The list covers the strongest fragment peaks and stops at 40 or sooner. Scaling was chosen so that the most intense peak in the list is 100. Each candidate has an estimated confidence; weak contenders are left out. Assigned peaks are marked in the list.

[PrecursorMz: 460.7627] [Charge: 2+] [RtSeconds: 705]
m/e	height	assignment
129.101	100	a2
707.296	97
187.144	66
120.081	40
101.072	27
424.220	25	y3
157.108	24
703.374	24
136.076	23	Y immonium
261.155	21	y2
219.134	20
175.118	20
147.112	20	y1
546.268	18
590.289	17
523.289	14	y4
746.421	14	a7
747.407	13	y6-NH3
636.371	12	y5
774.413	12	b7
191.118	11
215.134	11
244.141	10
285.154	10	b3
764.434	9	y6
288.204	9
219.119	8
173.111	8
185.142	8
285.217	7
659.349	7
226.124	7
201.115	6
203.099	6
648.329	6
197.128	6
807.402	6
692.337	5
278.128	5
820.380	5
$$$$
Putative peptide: GVQLVYNK (prob. 0.99)
Modified residues: none | Precursor error: -2.0 ppm | Intensity explained: 36% | Neutral mass: 919.511 Da | Stretches of unproven order: G1-V2

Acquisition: The peptides come from proteins digested with trypsin.